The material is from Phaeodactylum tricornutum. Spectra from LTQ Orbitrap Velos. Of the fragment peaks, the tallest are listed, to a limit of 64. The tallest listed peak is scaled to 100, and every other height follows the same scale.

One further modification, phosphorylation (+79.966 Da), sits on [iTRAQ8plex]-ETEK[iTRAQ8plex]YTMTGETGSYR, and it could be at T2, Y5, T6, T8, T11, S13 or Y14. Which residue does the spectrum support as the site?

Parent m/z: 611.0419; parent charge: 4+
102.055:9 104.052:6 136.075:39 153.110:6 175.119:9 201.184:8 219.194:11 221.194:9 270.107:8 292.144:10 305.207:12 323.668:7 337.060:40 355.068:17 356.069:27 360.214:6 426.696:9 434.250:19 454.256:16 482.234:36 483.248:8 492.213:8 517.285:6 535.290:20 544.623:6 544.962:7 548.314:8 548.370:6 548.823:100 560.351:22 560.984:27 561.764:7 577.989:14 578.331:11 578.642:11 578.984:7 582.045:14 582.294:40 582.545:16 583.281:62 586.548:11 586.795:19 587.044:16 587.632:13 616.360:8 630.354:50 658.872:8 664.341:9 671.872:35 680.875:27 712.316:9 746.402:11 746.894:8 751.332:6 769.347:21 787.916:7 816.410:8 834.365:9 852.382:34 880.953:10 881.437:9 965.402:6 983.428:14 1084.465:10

The modification is on T8: [iTRAQ8plex]-ETEK[iTRAQ8plex]YTMT[Phospho]GETGSYR. Take b6²⁺ at 680.875 and b7²⁺ at 746.402: this evidence fits T8 and not T6. Judged by b5²⁺ at 630.354, b6²⁺ at 680.875 and b7²⁺ at 746.402, the fit is to T8 and not to Y5. Looking at y5²⁺ at 292.144, y5 at 583.281 and y7 at 769.347, the match is with T8, not with T11.

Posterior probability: 0.99
What each peak is: {"102.055": "immonium E", "104.052": "immonium M", "136.075": "immonium Y", "175.119": "y1", "292.144": "y5²⁺", "305.207": "intact tag", "426.696": "y8-H3PO4²⁺", "434.250": "b1", "482.234": "y4", "492.213": "y9-H3PO4²⁺", "517.285": "b2-H2O", "535.290": "b2", "548.823": "b4²⁺", "583.281": "y5", "586.548": "parent-H3PO4⁴⁺", "586.795": "parent-H3PO4⁴⁺+i", "587.044": "parent-H3PO4⁴⁺+2i", "630.354": "b5²⁺", "664.341": "b3", "671.872": "b6-H2O²⁺", "680.875": "b6²⁺", "712.316": "y6", "746.402": "b7²⁺", "746.894": "b7²⁺+i", "751.332": "y7-H2O", "769.347": "y7", "787.916": "b8-H3PO4²⁺", "816.410": "b9-H3PO4²⁺", "852.382": "y8-H3PO4", "880.953": "b10-H3PO4²⁺", "983.428": "y9-H3PO4", "1084.465": "y10-H3PO4"}